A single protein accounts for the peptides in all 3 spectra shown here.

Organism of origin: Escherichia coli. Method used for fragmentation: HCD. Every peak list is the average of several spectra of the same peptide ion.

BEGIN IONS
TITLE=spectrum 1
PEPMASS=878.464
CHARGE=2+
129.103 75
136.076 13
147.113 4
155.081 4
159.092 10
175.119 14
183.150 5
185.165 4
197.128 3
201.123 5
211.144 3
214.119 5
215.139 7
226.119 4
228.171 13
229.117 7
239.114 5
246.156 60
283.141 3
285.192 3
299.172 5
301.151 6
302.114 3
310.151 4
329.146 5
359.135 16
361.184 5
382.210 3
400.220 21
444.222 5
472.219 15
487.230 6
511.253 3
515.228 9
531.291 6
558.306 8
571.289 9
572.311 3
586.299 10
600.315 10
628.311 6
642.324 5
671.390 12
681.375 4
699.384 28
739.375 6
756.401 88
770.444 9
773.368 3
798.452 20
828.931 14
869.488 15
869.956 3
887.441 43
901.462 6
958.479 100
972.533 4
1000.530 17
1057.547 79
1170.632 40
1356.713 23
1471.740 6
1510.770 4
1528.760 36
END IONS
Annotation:
958.48,y9
756.40,y7
1057.55,y10
246.16,y2
887.44,y8
1170.63,y11
1528.76,y14
699.38,b6
1356.71,y12
400.22,b4
798.45,b7
1000.53,b9
359.14,internal GDW
472.22,internal GDWL
869.49,b8
175.12,y1
828.93,y15++
228.17,b2
671.39,a6
586.30,b5
159.09,imm(W)
558.31,a5
229.12,internal LD
1471.74,y13
301.15,internal KGD
739.38,y7-NH3
487.23,internal KGDW
531.29,y5
642.32,y6-NH3
201.12,internal LD-CO
299.17,internal QGL
361.18,y3
444.22,y8++
972.53,a9
226.12,internal PQ
1510.77,b14
681.38,b6-H2O
285.19,b3
869.96,prec-NH3++
511.25,internal PQGLD
211.14,b2-NH3
382.21,b4-H2O
283.14,internal PQG
302.11,internal DW
Putative peptide: VKGDWLVAMPQGLDAR
Assignment confidence: 0.99

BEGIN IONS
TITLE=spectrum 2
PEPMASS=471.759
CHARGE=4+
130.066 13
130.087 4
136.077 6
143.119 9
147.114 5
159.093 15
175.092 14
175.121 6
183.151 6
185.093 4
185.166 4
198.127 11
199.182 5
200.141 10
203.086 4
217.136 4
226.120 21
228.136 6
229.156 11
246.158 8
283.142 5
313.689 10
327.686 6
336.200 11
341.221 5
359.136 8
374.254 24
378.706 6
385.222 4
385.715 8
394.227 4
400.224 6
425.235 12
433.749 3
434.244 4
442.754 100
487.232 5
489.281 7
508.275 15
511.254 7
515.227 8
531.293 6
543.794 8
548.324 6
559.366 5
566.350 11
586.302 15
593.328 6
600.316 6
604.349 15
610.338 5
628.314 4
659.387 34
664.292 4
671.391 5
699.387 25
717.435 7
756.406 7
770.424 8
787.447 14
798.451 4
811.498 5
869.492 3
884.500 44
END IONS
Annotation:
442.75,y8++
884.50,y8
659.39,y6
699.39,b6
374.25,y3
226.12,internal PQ
159.09,imm(W)
586.30,b5
508.28,y9++
787.45,y7
175.09,internal AM-CO
198.13,internal PQ-CO
543.79,y10++
359.14,internal GDW
770.42,y7-NH3
385.72,y7-NH3++
489.28,y4
511.25,internal PQGLD
400.22,b4
593.33,y11++
487.23,internal KGDW
283.14,internal PQG
147.11,y1
671.39,a6
798.45,b7
130.09,y1-NH3
385.22,y7-H2O++
394.23,y7++
203.09,internal AM
434.24,y8-NH3++
869.49,b8
433.75,y8-H2O++
Putative peptide: VKGDWLVAMPQGLDARK
Assignment confidence: 0.99

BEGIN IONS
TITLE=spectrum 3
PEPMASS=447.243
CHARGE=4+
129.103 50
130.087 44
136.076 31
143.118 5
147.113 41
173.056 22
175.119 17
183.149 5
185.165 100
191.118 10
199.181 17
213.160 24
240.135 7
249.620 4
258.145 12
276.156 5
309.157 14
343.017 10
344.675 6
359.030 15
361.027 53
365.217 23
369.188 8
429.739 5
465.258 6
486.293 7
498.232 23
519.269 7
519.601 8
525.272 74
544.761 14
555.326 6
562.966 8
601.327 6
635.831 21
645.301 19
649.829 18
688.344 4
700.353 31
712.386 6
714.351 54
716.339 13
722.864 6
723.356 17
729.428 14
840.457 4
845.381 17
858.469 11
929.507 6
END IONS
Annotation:
185.17,a2
525.27,y13+++
129.10,y1-H2O
130.09,y1-NH3
147.11,y1
213.16,b2
498.23,internal PRDE
365.22,y6++
645.30,internal PRDEF
729.43,y6
716.34,internal PRDEFA
258.15,y2-H2O
858.47,y7
562.97,y14+++
369.19,internal PRD
486.29,y4
929.51,y8
465.26,y8++
429.74,y7++
276.16,y2
Putative peptide: VLPRDEFAESRPLEK
Assignment confidence: 0.99

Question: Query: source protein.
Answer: Probable acrylyl-CoA reductase AcuI (acuI, P26646).

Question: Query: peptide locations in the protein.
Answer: VKGDWLVAMPQGLDAR (104-119), VKGDWLVAMPQGLDARK (104-120), VLPRDEFAESRPLEK (195-209).

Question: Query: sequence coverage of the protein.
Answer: The peptides include 32 of the 324 residues of the protein (10%).